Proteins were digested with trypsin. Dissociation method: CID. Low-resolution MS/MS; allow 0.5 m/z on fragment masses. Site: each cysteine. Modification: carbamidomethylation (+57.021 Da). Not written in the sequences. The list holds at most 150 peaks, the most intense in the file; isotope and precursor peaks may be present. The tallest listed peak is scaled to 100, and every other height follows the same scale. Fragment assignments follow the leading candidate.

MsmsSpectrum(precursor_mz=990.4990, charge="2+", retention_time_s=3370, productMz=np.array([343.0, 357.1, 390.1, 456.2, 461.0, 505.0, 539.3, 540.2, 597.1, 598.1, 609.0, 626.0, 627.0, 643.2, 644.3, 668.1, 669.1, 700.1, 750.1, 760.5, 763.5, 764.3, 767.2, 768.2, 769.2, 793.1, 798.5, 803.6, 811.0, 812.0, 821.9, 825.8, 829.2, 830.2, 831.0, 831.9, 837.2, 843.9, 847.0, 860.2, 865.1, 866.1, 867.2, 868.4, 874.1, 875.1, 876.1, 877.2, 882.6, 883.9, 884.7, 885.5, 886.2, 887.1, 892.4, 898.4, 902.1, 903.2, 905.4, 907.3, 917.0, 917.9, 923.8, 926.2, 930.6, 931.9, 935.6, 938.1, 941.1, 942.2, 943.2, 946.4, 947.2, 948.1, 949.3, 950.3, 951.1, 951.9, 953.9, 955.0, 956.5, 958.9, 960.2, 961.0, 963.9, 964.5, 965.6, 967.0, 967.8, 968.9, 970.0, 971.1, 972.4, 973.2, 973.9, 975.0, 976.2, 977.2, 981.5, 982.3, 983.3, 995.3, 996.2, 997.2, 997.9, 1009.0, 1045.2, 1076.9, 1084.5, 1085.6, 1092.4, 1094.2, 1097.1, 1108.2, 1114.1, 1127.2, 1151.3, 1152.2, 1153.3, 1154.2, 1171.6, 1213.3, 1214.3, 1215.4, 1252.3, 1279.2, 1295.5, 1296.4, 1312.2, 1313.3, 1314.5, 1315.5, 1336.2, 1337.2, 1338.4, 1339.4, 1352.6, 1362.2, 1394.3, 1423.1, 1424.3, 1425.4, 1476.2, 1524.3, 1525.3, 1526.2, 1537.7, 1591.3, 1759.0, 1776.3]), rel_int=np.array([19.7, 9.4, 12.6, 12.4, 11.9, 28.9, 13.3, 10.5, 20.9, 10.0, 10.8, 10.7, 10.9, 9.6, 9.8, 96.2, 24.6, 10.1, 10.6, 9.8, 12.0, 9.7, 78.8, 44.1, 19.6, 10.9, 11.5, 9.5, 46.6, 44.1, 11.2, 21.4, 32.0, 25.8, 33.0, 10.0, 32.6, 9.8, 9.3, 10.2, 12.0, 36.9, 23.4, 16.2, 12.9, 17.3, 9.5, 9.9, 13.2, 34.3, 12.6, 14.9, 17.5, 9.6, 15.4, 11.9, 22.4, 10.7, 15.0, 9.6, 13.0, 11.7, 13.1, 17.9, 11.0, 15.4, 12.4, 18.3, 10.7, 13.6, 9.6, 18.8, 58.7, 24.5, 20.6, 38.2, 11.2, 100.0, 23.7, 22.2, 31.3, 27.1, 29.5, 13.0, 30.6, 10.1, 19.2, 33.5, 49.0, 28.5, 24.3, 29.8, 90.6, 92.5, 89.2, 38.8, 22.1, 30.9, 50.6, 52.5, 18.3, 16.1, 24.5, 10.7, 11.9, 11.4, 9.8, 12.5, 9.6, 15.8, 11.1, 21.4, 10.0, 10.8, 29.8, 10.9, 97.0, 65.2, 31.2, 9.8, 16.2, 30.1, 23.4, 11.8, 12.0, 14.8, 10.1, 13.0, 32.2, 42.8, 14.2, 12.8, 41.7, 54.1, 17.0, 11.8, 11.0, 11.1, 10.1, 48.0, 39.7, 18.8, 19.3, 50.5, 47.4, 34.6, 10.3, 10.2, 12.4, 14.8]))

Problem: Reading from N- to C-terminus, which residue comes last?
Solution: That is lysine (K).

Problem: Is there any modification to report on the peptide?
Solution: The answer is no.

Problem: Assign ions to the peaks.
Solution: y4 = 390.1; y5 +D = 505.0; y6 +Y = 668.1; y7 +V = 767.2; y8 +V = 866.1; y9 +E = 995.3; y10 +V = 1094.2; y11 +G = 1151.3; y12 +Q = 1279.2; y13 +G = 1336.2; y15 +TS = 1524.3; y17 2+ +EI = 883.9; b3 +VNE = 343.0; b8 = 829.2; b9 +G = 886.2; b11 +VE = 1114.1; b12 +V = 1213.3; b13 +V = 1312.2; y7-NH3 = 750.1; b6-H2O = 626.0; b6-NH3 = 627.0; b8-H2O = 811.0; precursor-H2O 2+ = 981.5; y6 isotope = 669.1; y7 isotope = 768.2; y8 isotope = 867.2; b9 isotope = 887.1; y11 isotope = 1152.2; b12 isotope = 1214.3; y15 isotope = 1525.3

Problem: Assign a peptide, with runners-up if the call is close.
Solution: VNEITSGQGVEVVYDSVGK
Probability: 99%

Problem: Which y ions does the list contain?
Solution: y4, y5, y6, y7, y8, y9, y10, y11, y12, y13, y15 and y17.

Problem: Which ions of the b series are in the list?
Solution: b3, b8, b9, b11, b12 and b13.